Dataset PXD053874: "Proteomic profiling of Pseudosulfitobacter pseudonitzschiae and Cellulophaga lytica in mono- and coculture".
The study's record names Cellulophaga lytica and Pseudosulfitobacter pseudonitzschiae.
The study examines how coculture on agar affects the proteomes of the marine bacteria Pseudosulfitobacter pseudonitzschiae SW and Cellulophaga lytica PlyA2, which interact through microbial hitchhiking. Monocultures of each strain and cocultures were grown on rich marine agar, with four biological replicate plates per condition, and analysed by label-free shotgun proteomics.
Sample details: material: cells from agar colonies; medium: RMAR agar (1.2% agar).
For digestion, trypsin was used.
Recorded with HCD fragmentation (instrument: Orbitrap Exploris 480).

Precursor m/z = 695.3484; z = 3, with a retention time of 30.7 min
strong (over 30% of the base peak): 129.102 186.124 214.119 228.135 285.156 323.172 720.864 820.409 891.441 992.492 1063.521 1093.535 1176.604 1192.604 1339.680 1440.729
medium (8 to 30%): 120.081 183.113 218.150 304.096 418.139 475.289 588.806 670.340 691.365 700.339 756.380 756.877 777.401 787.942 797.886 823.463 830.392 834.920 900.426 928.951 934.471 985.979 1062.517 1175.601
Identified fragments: 218.150 y2, 475.289 y4, 691.365 y6, 820.409 y7, 891.441 y8, 992.492 y9, 1093.535 y10, 1192.604 y11, 1339.680 y12, 670.340 y12^2, 1440.729 y13, 720.864 y13^2, 777.401 y14^2, 834.920 y15^2, 928.951 y17^2, 985.979 y18^2, 228.135 b2, 285.156 b3, 129.102 y1-18, 304.096 internal GMD, 418.139 internal NGMD, 120.081 Imm-F
Peptide matches:
- INGMDITFVTTAETDKEAK - confident, 99%
Mods: none
Matched intensity: 56%
Species: Cellulophaga lytica
Order not shown by the fragments: T14-D15, K16-E17, A18-K19